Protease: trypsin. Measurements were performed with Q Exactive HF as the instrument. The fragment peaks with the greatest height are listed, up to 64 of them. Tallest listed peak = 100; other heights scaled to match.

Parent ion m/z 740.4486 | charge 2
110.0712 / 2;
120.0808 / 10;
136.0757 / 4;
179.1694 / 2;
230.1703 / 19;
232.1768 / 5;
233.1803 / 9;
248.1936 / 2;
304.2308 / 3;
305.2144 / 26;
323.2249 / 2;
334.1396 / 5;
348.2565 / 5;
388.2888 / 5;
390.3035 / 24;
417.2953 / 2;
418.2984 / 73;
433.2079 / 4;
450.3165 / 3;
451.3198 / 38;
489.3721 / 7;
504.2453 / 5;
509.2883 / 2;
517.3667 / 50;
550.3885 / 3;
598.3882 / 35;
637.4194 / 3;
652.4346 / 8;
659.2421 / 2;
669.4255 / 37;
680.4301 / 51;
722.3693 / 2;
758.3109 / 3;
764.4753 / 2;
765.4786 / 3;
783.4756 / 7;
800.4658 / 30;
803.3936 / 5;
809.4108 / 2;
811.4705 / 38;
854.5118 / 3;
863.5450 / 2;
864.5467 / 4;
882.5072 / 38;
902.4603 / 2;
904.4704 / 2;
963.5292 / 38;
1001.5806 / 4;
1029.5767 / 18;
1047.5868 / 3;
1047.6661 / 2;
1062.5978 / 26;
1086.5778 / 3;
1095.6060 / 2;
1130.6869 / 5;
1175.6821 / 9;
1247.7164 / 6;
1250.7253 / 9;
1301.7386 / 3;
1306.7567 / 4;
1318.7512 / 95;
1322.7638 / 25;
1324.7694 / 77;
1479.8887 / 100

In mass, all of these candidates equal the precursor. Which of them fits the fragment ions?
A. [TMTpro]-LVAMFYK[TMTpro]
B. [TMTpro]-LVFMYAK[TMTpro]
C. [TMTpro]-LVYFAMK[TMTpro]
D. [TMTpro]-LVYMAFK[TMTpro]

Option D: [TMTpro]-LVYMAFK[TMTpro]. b and y ion matches: 6 for A, 6 for B, 8 for C and 12 for D.

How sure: 99%
Fragment annotation:
  120.0808 Imm-F
  136.0757 Imm-Y
  305.2144 tag ion
  390.3035 a1
  418.2984 b1
  451.3198 y1
  489.3721 a2
  517.3667 b2
  598.3882 y2
  652.4346 a3
  669.4255 y3
  680.4301 b3
  783.4756 a4
  800.4658 y4
  811.4705 b4
  854.5118 a5
  882.5072 b5
  963.5292 y5
  1001.5806 a6
  1029.5767 b6
  1062.5978 y6
  1479.8887 p